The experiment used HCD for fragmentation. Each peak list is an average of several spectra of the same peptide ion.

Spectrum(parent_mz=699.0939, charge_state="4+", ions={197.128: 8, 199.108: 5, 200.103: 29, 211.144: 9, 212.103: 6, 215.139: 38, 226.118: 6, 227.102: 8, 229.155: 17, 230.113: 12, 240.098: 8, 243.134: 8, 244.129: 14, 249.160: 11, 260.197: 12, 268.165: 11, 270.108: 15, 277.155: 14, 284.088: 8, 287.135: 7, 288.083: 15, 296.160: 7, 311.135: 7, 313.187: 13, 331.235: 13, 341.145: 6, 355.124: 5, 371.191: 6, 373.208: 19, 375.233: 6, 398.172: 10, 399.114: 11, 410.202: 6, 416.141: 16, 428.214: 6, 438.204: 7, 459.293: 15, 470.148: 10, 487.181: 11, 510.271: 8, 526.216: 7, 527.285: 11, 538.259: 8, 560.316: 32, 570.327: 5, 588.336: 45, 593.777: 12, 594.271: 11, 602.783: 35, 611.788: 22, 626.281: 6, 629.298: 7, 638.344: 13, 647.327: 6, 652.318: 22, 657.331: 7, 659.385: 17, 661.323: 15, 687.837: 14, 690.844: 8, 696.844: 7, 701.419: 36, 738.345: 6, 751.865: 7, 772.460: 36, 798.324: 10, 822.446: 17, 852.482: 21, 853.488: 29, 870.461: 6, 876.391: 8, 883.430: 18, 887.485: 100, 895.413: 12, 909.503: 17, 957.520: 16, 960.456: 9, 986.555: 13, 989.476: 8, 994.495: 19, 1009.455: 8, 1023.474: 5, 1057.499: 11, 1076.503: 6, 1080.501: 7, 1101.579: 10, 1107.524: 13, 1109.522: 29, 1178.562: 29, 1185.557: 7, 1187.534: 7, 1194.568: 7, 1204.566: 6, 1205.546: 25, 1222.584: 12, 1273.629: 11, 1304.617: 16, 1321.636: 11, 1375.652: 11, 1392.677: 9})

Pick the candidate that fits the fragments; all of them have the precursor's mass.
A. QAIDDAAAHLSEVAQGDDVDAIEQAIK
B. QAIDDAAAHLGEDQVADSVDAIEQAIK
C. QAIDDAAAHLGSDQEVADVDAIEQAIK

A, which is QAIDDAAAHLSEVAQGDDVDAIEQAIK. Matched b and y ions: 18 for A, 11 for B and 12 for C.

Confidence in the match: 99%
Interpreted peaks: 260.197 y2, 331.235 y3, 459.293 y4, 588.336 y5, 701.419 y6, 772.460 y7, 887.485 y8, 986.555 y9, 1101.579 y10, 1273.629 y12, 200.103 b2, 313.187 b3, 428.214 b4, 611.788 b12++, 1321.636 b13, 661.323 b13++, 1392.677 b14, 696.844 b14++, 570.327 y5-H2O, 870.461 y8-NH3, 296.160 b3-NH3, 410.202 b4-H2O, 526.216 b5-NH3, 738.345 b8-H2O, 876.391 b9-NH3, 438.204 b9-H2O++, 989.476 b10-NH3, 1076.503 b11-NH3, 538.259 b11-H2O++, 1204.566 b12-H2O, 1205.546 b12-NH3, 602.783 b12-H2O++, 1304.617 b13-NH3, 652.318 b13-H2O++, 1375.652 b14-NH3, 687.837 b14-H2O++, 751.865 b15-H2O++, 215.139 IE-CO internal, 243.134 IE internal, 288.083 GDD internal, 371.191 IEQ internal, 416.141 QGDD internal